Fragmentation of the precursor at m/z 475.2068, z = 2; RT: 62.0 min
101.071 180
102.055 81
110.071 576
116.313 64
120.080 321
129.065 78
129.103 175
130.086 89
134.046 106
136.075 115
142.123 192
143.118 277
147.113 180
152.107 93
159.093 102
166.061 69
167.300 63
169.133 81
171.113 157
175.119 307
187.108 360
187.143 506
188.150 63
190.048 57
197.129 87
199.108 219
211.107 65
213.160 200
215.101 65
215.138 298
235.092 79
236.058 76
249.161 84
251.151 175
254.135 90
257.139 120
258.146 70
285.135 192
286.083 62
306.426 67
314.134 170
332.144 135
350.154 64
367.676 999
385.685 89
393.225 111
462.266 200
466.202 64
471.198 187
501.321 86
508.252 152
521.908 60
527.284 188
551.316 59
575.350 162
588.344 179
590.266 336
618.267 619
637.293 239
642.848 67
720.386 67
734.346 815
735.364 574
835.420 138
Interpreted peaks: 102.055 -> immonium E, 110.071 -> immonium H, 120.080 -> immonium F, 134.046 -> y1, 235.092 -> y2, 257.139 -> a2, 285.135 -> b2, 314.134 -> y3-18, 332.144 -> y3, 466.202 -> parent-18^2, 471.198 -> b4, 618.267 -> b5
Sequences that fit:
#1 HFEGFPTD 98%
Mods: none | Mass error: +1.4 ppm | Matched intensity: 22% | Cleavages seen: 5 of 7 | Precursor neutral mass: 948.399 Da | Termini: one end was not made by the enzyme | Order not shown by the fragments: H1-F2, E3-G4

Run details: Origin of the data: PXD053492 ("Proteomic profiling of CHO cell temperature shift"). The biological material was derived from Cricetulus griseus. Recorded for this sample: strain: CHO-K1 (monoclonal antibody producing); material: cells; medium: SFM-II; treatment: 37 °C (no shift). The protease used was trypsin. Spectra were recorded on Orbitrap Eclipse using HCD fragmentation.